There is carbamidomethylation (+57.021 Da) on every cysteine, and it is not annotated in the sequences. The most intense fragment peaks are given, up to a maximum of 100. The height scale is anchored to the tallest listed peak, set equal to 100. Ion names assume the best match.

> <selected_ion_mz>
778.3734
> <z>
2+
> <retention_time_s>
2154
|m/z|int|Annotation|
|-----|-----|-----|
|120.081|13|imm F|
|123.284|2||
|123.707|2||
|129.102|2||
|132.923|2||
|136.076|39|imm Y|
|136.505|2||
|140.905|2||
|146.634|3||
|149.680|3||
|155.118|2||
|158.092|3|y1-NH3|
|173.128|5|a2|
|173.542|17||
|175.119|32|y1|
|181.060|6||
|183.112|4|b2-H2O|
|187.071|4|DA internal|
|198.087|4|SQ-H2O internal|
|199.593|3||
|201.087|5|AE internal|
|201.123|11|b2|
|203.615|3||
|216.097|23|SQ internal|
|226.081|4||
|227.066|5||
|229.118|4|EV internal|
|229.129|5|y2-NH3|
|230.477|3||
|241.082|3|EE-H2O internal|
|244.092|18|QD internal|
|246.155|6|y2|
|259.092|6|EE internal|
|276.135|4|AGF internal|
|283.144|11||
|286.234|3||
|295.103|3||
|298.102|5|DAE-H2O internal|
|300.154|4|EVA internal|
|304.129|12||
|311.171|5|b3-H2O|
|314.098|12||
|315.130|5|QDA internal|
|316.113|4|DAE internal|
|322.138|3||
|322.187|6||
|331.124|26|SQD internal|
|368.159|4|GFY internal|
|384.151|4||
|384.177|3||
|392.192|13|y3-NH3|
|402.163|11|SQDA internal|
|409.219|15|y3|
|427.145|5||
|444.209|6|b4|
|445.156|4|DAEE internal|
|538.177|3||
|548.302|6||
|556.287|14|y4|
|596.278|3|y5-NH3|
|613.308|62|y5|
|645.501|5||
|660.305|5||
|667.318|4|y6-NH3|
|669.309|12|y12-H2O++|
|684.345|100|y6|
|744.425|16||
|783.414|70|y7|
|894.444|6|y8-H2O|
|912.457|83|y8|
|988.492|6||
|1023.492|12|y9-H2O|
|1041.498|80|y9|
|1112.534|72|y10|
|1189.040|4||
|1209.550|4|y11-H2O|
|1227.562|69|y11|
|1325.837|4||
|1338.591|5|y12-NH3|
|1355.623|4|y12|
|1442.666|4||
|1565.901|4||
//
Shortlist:
- LSQDAEEVAGFYAR (almost certain)
Elemental formula: C68H102N18O24
Calculated mass: 1554.7314 Da
Mass error: +0.5 ppm
Matched intensity: 83%
Measured neutral mass: 1554.732 Da

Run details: Enzyme used for proteolysis: trypsin. Instrument of acquisition: Orbitrap Fusion.